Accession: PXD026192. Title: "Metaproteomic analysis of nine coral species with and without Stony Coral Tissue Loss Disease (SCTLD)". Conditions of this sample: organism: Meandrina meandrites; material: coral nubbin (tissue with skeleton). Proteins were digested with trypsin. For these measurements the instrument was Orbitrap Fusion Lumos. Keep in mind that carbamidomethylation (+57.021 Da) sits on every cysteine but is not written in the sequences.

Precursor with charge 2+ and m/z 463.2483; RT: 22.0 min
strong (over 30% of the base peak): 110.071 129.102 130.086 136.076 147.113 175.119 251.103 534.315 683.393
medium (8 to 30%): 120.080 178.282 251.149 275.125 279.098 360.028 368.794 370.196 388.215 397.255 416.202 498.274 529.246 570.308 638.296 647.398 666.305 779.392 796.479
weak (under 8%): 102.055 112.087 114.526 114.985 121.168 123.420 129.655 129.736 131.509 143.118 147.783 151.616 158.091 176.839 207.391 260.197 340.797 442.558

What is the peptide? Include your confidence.
DYLHHIK (very high)

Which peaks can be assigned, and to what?
imm. H = 110.071 | y1-H2O = 129.102 | y1-NH3 = 130.086 | imm. Y = 136.076 | y1 = 147.113 | a2 = 251.103 | internal LH = 251.149 | y2 = 260.197 | internal HH = 275.125 | b2 = 279.098 | y3 = 397.255 | b4 = 529.246 | y4 = 534.315 | y5 = 647.398 | b5 = 666.305 | b6 = 779.392

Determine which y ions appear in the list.
y1, y2, y3, y4 and y5.

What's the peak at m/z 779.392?
You are looking at b6 at m/z 779.392, which corresponds to the first 6 residues (DYLHHI), charge 1+.